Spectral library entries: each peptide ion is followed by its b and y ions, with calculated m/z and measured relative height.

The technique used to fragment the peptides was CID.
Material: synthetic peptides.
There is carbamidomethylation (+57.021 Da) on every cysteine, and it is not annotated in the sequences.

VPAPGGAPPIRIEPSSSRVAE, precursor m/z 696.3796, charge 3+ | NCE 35
m/z 197.128 intensiteit 0.01 = b2 / m/z 219.098 intensiteit 0.01 = y2 / m/z 268.166 intensiteit 0.06 = b3 / m/z 281.153 intensiteit 0.01 = y5++ / m/z 318.166 intensiteit 0.01 = y3 / m/z 365.218 intensiteit 0.01 = b4 / m/z 368.185 intensiteit 0.01 = y7++ / m/z 416.712 intensiteit 0.02 = y8++ / m/z 422.240 intensiteit 0.01 = b5 / m/z 474.267 intensiteit 0.01 = y4 /
m/z 479.261 intensiteit 0.01 = b6 / m/z 481.233 intensiteit 0.01 = y9++ / m/z 507.298 intensiteit 0.01 = b11++ / m/z 550.298 intensiteit 0.03 = b7 / m/z 561.299 intensiteit 0.01 = y5 / m/z 563.840 intensiteit 0.01 = b12++ / m/z 615.826 intensiteit 0.01 = y11++ / m/z 628.362 intensiteit 0.05 = b13++ / m/z 647.351 intensiteit 0.02 = b8 / m/z 648.331 intensiteit 0.01 = y6 /
m/z 672.367 intensiteit 0.01 = y12++ / m/z 676.888 intensiteit 0.01 = b14++ / m/z 720.894 intensiteit 0.03 = y13++ / m/z 735.363 intensiteit 0.01 = y7 / m/z 763.920 intensiteit 0.01 = b16++ / m/z 769.420 intensiteit 0.43 = y14++ / m/z 804.939 intensiteit 0.04 = y15++ / m/z 807.436 intensiteit 0.01 = b17++ / m/z 832.416 intensiteit 0.14 = y8 / m/z 833.450 intensiteit 0.25 = y16++ /
m/z 857.488 intensiteit 0.01 = b10 / m/z 861.960 intensiteit 0.37 = y17++ / m/z 885.487 intensiteit 0.01 = b18++ / m/z 910.487 intensiteit 1.00 = y18++ / m/z 946.005 intensiteit 0.76 = y19++ / m/z 961.458 intensiteit 0.01 = y9 / m/z 970.539 intensiteit 0.01 = b20++ / m/z 994.532 intensiteit 0.07 = y20++ / m/z 1013.589 intensiteit 0.01 = b11 / m/z 1074.543 intensiteit 0.01 = y10 /
m/z 1230.644 intensiteit 0.01 = y11 / m/z 1255.716 intensiteit 0.01 = b13

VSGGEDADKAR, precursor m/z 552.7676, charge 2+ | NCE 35
m/z 175.119 intensiteit 0.04 = y1 / m/z 187.108 intensiteit 0.03 = b2 / m/z 244.129 intensiteit 0.01 = b3 / m/z 246.156 intensiteit 0.07 = y2 / m/z 301.151 intensiteit 0.01 = b4 / m/z 338.175 intensiteit 0.01 = y6++ / m/z 374.251 intensiteit 0.39 = y3 / m/z 430.193 intensiteit 0.10 = b5 / m/z 431.207 intensiteit 0.13 = y8++ / m/z 459.717 intensiteit 1.00 = y9++ /
m/z 465.712 intensiteit 0.02 = b10++ / m/z 489.278 intensiteit 0.07 = y4 / m/z 503.233 intensiteit 0.99 = y10++ / m/z 545.220 intensiteit 0.10 = b6 / m/z 560.315 intensiteit 0.16 = y5 / m/z 616.257 intensiteit 0.01 = b7 / m/z 675.342 intensiteit 0.25 = y6 / m/z 731.284 intensiteit 0.12 = b8 / m/z 804.385 intensiteit 0.05 = y7 / m/z 859.379 intensiteit 0.04 = b9 /
m/z 861.406 intensiteit 0.09 = y8 / m/z 918.428 intensiteit 0.22 = y9 / m/z 930.416 intensiteit 0.05 = b10 / m/z 1005.460 intensiteit 0.08 = y10

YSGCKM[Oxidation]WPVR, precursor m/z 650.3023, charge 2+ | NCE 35
m/z 251.103 intensiteit 0.06 = b2 / m/z 274.187 intensiteit 0.03 = y2 / m/z 308.124 intensiteit 0.02 = b3 / m/z 371.240 intensiteit 0.61 = y3 / m/z 372.146 intensiteit 0.10 = b6++ / m/z 465.186 intensiteit 0.11 = b7++ / m/z 468.155 intensiteit 0.19 = b4 / m/z 496.744 intensiteit 0.20 = y7++ / m/z 525.255 intensiteit 1.00 = y8++ / m/z 557.319 intensiteit 0.65 = y4 /
m/z 563.246 intensiteit 0.17 = b9++ / m/z 568.771 intensiteit 0.82 = y9++ / m/z 596.250 intensiteit 0.57 = b5 / m/z 704.355 intensiteit 0.56 = y5 / m/z 743.285 intensiteit 0.13 = b6 / m/z 832.450 intensiteit 0.29 = y6 / m/z 929.364 intensiteit 0.28 = b7 / m/z 992.480 intensiteit 0.07 = y7 / m/z 1026.417 intensiteit 0.04 = b8 / m/z 1049.502 intensiteit 0.13 = y8 /
m/z 1125.486 intensiteit 0.14 = b9 / m/z 1136.534 intensiteit 0.03 = y9

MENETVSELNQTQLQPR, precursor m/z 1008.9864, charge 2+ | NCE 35
m/z 375.133 intensiteit 0.02 = b3 / m/z 400.230 intensiteit 0.26 = y3 / m/z 504.176 intensiteit 0.04 = b4 / m/z 513.314 intensiteit 0.20 = y4 / m/z 605.224 intensiteit 0.02 = b5 / m/z 641.373 intensiteit 0.30 = y5 / m/z 657.344 intensiteit 0.01 = y11++ / m/z 704.292 intensiteit 0.13 = b6 / m/z 742.421 intensiteit 0.43 = y6 / m/z 757.402 intensiteit 0.01 = y13++ /
m/z 791.324 intensiteit 0.02 = b7 / m/z 821.923 intensiteit 0.01 = y14++ / m/z 870.479 intensiteit 0.23 = y7 / m/z 878.945 intensiteit 0.04 = y15++ / m/z 920.367 intensiteit 0.08 = b8 / m/z 984.522 intensiteit 0.60 = y8 / m/z 1033.451 intensiteit 0.10 = b9 / m/z 1097.606 intensiteit 0.38 = y9 / m/z 1147.494 intensiteit 0.10 = b10 / m/z 1226.649 intensiteit 0.19 = y10 /
m/z 1275.552 intensiteit 0.20 = b11 / m/z 1313.681 intensiteit 1.00 = y11 / m/z 1376.600 intensiteit 0.14 = b12 / m/z 1412.749 intensiteit 0.16 = y12 / m/z 1504.658 intensiteit 0.15 = b13 / m/z 1513.797 intensiteit 0.09 = y13 / m/z 1617.742 intensiteit 0.38 = b14 / m/z 1642.839 intensiteit 0.03 = y14 / m/z 1745.801 intensiteit 0.84 = b15 / m/z 1756.882 intensiteit 0.01 = y15 /
m/z 1842.854 intensiteit 0.01 = b16

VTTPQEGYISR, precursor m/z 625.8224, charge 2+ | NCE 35
m/z 175.119 intensiteit 0.01 = y1 / m/z 201.123 intensiteit 0.02 = b2 / m/z 262.151 intensiteit 0.05 = y2 / m/z 298.164 intensiteit 0.01 = y5++ / m/z 302.171 intensiteit 0.01 = b3 / m/z 375.235 intensiteit 0.06 = y3 / m/z 399.224 intensiteit 0.01 = b4 / m/z 426.714 intensiteit 0.02 = y7++ / m/z 475.241 intensiteit 1.00 = y8++ / m/z 525.764 intensiteit 0.99 = y9++ /
m/z 527.282 intensiteit 0.03 = b5 / m/z 538.298 intensiteit 0.03 = y4 / m/z 576.288 intensiteit 0.04 = y10++ / m/z 595.320 intensiteit 0.24 = y5 / m/z 656.325 intensiteit 0.03 = b6 / m/z 713.346 intensiteit 0.01 = b7 / m/z 724.362 intensiteit 0.10 = y6 / m/z 852.421 intensiteit 0.03 = y7 / m/z 876.410 intensiteit 0.03 = b8 / m/z 949.474 intensiteit 0.56 = y8 /
m/z 989.494 intensiteit 0.03 = b9 / m/z 1050.521 intensiteit 0.18 = y9 / m/z 1076.526 intensiteit 0.01 = b10 / m/z 1151.569 intensiteit 0.01 = y10

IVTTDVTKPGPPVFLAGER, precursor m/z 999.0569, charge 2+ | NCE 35
m/z 304.162 intensiteit 0.01 = y2 / m/z 314.207 intensiteit 0.01 = b3 / m/z 361.183 intensiteit 0.01 = y3 / m/z 415.255 intensiteit 0.01 = b4 / m/z 432.220 intensiteit 0.01 = y4 / m/z 478.277 intensiteit 0.01 = b9++ / m/z 493.277 intensiteit 0.01 = y9++ / m/z 521.788 intensiteit 0.01 = y10++ / m/z 530.282 intensiteit 0.03 = b5 / m/z 545.304 intensiteit 0.01 = y5 /
m/z 555.314 intensiteit 0.01 = b11++ / m/z 570.314 intensiteit 0.01 = y11++ / m/z 629.350 intensiteit 0.03 = b6 / m/z 634.362 intensiteit 0.01 = y12++ / m/z 653.374 intensiteit 0.01 = b13++ / m/z 684.885 intensiteit 0.01 = y13++ / m/z 692.373 intensiteit 0.02 = y6 / m/z 730.398 intensiteit 0.02 = b7 / m/z 734.420 intensiteit 0.04 = y14++ / m/z 783.451 intensiteit 0.01 = b15++ /
m/z 791.933 intensiteit 0.01 = y15++ / m/z 842.457 intensiteit 0.01 = y16++ / m/z 858.493 intensiteit 0.03 = b8 / m/z 888.494 intensiteit 0.01 = y8 / m/z 892.981 intensiteit 0.04 = y17++ / m/z 912.001 intensiteit 0.01 = b18++ / m/z 942.515 intensiteit 0.01 = y18++ / m/z 955.546 intensiteit 0.01 = b9 / m/z 985.547 intensiteit 0.04 = y9 / m/z 1012.567 intensiteit 0.01 = b10 /
m/z 1042.568 intensiteit 0.04 = y10 / m/z 1109.620 intensiteit 0.01 = b11 / m/z 1139.621 intensiteit 1.00 = y11 / m/z 1206.673 intensiteit 0.01 = b12 / m/z 1267.716 intensiteit 0.07 = y12 / m/z 1305.741 intensiteit 0.01 = b13 / m/z 1368.763 intensiteit 0.09 = y13 / m/z 1452.810 intensiteit 0.01 = b14 / m/z 1467.832 intensiteit 0.02 = y14 / m/z 1565.894 intensiteit 0.01 = b15 /
m/z 1582.859 intensiteit 0.01 = y15 / m/z 1636.931 intensiteit 0.01 = b16 / m/z 1683.906 intensiteit 0.01 = y16 / m/z 1693.952 intensiteit 0.01 = b17 / m/z 1784.954 intensiteit 0.01 = y17 / m/z 1822.995 intensiteit 0.01 = b18

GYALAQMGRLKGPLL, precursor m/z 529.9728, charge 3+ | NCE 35
m/z 221.092 intensiteit 0.09 = b2 / m/z 245.186 intensiteit 0.01 = y2 / m/z 264.181 intensiteit 0.01 = y5++ / m/z 292.129 intensiteit 0.11 = b3 / m/z 342.239 intensiteit 0.02 = y3 / m/z 399.260 intensiteit 0.09 = y4 / m/z 405.213 intensiteit 0.05 = b4 / m/z 427.285 intensiteit 0.03 = y8++ / m/z 474.740 intensiteit 0.03 = b9++ / m/z 476.250 intensiteit 0.04 = b5 /
m/z 492.805 intensiteit 0.03 = y9++ / m/z 556.834 intensiteit 0.07 = y10++ / m/z 592.353 intensiteit 0.32 = y11++ / m/z 595.329 intensiteit 0.10 = b11++ / m/z 604.309 intensiteit 0.01 = b6 / m/z 623.840 intensiteit 0.01 = b12++ / m/z 640.439 intensiteit 0.02 = y6 / m/z 648.895 intensiteit 0.45 = y12++ / m/z 672.366 intensiteit 0.01 = b13++ / m/z 684.413 intensiteit 1.00 = y13++ /
m/z 728.908 intensiteit 0.19 = b14++ / m/z 735.349 intensiteit 0.01 = b7 / m/z 765.945 intensiteit 0.01 = y14++ / m/z 792.371 intensiteit 0.01 = b8 / m/z 796.540 intensiteit 0.01 = y7 / m/z 853.562 intensiteit 0.01 = y8 / m/z 948.472 intensiteit 0.01 = b9 / m/z 984.602 intensiteit 0.01 = y9 / m/z 1061.556 intensiteit 0.01 = b10 / m/z 1189.651 intensiteit 0.01 = b11

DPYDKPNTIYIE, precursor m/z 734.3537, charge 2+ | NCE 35
m/z 213.087 intensiteit 0.01 = b2 / m/z 261.145 intensiteit 0.22 = y2 / m/z 376.150 intensiteit 0.06 = b3 / m/z 424.208 intensiteit 0.25 = y3 / m/z 466.211 intensiteit 0.01 = b8++ / m/z 489.269 intensiteit 0.01 = y8++ / m/z 491.177 intensiteit 0.12 = b4 / m/z 522.753 intensiteit 0.07 = b9++ / m/z 537.292 intensiteit 0.05 = y4 / m/z 546.782 intensiteit 0.05 = y9++ /
m/z 604.285 intensiteit 0.71 = b10++ / m/z 619.272 intensiteit 0.19 = b5 / m/z 628.314 intensiteit 0.06 = y10++ / m/z 638.340 intensiteit 0.06 = y5 / m/z 660.827 intensiteit 1.00 = b11++ / m/z 676.840 intensiteit 0.05 = y11++ / m/z 716.325 intensiteit 0.23 = b6 / m/z 752.383 intensiteit 0.01 = y6 / m/z 830.368 intensiteit 0.03 = b7 / m/z 849.435 intensiteit 0.09 = y7 /
m/z 931.416 intensiteit 0.07 = b8 / m/z 977.530 intensiteit 0.06 = y8 / m/z 1044.500 intensiteit 0.75 = b9 / m/z 1092.557 intensiteit 0.06 = y9 / m/z 1207.563 intensiteit 0.62 = b10 / m/z 1255.620 intensiteit 0.02 = y10 / m/z 1320.647 intensiteit 0.04 = b11

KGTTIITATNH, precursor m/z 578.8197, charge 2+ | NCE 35
m/z 186.124 intensiteit 0.05 = b2 / m/z 251.155 intensiteit 0.02 = b5++ / m/z 270.120 intensiteit 0.19 = y2 / m/z 272.130 intensiteit 0.01 = y5++ / m/z 287.171 intensiteit 0.06 = b3 / m/z 358.221 intensiteit 0.01 = b7++ / m/z 371.167 intensiteit 0.20 = y3 / m/z 385.214 intensiteit 0.02 = y7++ / m/z 388.219 intensiteit 0.07 = b4 / m/z 393.740 intensiteit 0.01 = b8++ /
m/z 442.204 intensiteit 0.24 = y4 / m/z 444.263 intensiteit 0.01 = b9++ / m/z 486.261 intensiteit 0.04 = y9++ / m/z 501.285 intensiteit 0.36 = b10++ / m/z 501.303 intensiteit 0.36 = b5 / m/z 514.772 intensiteit 0.02 = y10++ / m/z 543.252 intensiteit 0.76 = y5 / m/z 614.387 intensiteit 0.43 = b6 / m/z 656.336 intensiteit 0.88 = y6 / m/z 715.435 intensiteit 0.21 = b7 /
m/z 769.420 intensiteit 0.28 = y7 / m/z 786.472 intensiteit 0.27 = b8 / m/z 870.468 intensiteit 0.23 = y8 / m/z 887.520 intensiteit 0.33 = b9 / m/z 971.516 intensiteit 0.14 = y9 / m/z 1001.563 intensiteit 1.00 = b10 / m/z 1028.537 intensiteit 0.53 = y10

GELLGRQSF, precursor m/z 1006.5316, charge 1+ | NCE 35
m/z 300.155 intensiteit 0.02 = b3 / m/z 381.177 intensiteit 0.01 = y3 / m/z 413.239 intensiteit 0.02 = b4 / m/z 470.261 intensiteit 0.02 = b5 / m/z 537.278 intensiteit 0.02 = y4 / m/z 594.299 intensiteit 0.04 = y5 / m/z 626.362 intensiteit 0.37 = b6 / m/z 707.383 intensiteit 0.05 = y6 / m/z 754.421 intensiteit 0.07 = b7 / m/z 820.468 intensiteit 1.00 = y7 /
m/z 841.453 intensiteit 0.23 = b8 / m/z 949.510 intensiteit 0.01 = y8